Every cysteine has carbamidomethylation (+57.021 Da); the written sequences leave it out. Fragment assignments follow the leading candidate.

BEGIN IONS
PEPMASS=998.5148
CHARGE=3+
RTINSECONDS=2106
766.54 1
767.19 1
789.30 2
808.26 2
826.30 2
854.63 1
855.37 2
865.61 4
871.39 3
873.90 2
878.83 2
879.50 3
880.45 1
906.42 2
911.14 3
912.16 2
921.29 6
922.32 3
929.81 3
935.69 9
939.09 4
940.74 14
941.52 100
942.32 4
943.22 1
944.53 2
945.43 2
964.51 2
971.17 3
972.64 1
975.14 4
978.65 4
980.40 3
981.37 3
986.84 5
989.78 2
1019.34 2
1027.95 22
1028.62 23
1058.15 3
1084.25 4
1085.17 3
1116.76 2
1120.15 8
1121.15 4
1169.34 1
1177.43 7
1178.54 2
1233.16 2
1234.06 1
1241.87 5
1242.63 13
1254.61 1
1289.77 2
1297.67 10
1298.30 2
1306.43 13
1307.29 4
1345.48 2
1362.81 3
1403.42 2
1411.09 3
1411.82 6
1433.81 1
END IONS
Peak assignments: 879.50 = y9, 880.45 = y9 isotope, 911.14 = y17++, 941.52 = y26+++, 1027.95 = y19++, 1058.15 = b19++, 1120.15 = y21++, 1306.43 = y24++, 1362.81 = y25++
Leading candidate: ATPIQEDAIPHLMNNKDLLGCAQTGTGK (90%)
PTMs: only the fixed ones
Formula: C126H209N37O43S2
Monoisotopic mass: 2992.4746 Da
Precursor mass error: +16.0 ppm
Explained intensity: 43%
Bonds covered: 7 of 27
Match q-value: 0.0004
Protein's organism: Trichococcus patagoniensis
Neutral mass: 2992.523 Da

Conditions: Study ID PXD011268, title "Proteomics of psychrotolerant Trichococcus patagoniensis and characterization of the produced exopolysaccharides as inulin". The sample analysed here came from Trichococcus patagoniensis. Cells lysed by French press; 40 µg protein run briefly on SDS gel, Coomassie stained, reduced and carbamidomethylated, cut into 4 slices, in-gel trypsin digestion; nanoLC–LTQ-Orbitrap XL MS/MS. Sample details: strain: DSM 18806T; material: cells; treatment: growth at 0 °C; extract: French press lysate, in-gel tryptic digest; fraction: gel slice b. Digestion: trypsin. The peptide ions were fragmented by CID. The fragment scans are low resolution (about ±0.5 m/z).